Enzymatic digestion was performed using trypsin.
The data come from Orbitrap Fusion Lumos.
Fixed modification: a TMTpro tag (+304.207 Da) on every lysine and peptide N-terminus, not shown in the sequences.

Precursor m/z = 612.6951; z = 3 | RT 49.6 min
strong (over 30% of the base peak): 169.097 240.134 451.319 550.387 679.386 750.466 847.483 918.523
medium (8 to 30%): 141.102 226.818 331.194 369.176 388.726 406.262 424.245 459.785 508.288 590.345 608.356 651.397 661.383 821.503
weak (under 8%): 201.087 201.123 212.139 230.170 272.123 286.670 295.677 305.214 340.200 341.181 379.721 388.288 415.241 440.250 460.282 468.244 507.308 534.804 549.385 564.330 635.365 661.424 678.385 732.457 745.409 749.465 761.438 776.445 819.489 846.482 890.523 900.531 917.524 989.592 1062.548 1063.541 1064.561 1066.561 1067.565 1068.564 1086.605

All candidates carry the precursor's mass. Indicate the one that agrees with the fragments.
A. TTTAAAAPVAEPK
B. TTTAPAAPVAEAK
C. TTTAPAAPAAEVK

Option: C; peptide: TTTAPAAPAAEVK.

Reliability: secure, 99%
Annotated peaks: 141.10 is int AP-CO, 169.10 is int AP, 201.09 is int AE, 240.13 is int APA, 272.12 is int AAE, 305.21 is intact tag, 341.18 is int TAPA, 369.18 is int PAAE, 406.26 is b(1), 451.32 is y(1), 459.79 is y(6)^2, 468.24 is int PAAEV, 507.31 is b(2), 550.39 is y(2), 590.35 is b(3)-H2O, 608.36 is b(3), 651.40 is a(4), 661.38 is b(4)-H2O, 661.42 is y(3)-H2O, 679.39 is b(4), 732.46 is y(4)-H2O, 750.47 is y(4), 776.45 is b(5), 819.49 is a(6), 821.50 is y(5), 847.48 is b(6), 890.52 is a(7), 918.52 is b(7), 989.59 is y(7), 1086.61 is b(9)